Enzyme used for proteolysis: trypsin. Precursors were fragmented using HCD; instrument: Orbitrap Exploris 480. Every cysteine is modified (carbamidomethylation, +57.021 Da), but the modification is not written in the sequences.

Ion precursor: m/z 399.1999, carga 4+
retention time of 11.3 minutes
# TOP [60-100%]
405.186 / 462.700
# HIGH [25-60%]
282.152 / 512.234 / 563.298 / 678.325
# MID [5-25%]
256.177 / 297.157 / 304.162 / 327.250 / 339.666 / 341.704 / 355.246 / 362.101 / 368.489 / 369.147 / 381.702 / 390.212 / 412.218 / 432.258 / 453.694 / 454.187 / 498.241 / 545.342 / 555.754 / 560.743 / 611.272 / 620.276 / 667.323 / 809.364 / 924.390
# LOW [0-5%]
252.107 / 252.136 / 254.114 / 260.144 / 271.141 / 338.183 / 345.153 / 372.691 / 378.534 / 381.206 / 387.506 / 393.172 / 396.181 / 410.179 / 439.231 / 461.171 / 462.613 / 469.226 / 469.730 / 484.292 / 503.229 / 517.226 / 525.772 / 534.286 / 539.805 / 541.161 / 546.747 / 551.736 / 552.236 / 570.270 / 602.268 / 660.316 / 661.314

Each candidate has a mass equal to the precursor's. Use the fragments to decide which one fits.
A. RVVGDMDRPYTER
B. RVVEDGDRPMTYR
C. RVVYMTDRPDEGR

B
Match counts for b and y ions: 4 for A, 12 for B and 3 for C.

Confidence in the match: 0.99
Peak annotations: b2 = 256.18; a3 = 327.25; y2 = 338.18; b3 = 355.25; y6++ = 412.22; y3 = 439.23; y7++ = 469.73; b4 = 484.29; y8++ = 498.24; y9-H2O++ = 546.75; y9++ = 555.75; y4 = 570.27; y10-H2O++ = 611.27; y10++ = 620.28; y5 = 667.32
Another precursor seems to contribute: GNVDMDMKER, charge 3, m/z 398.85; its peaks: b3 = 271.14; y2 = 304.16; y3 = 432.26; y4 = 563.30; y5 = 678.33; y6 = 809.36; y7 = 924.39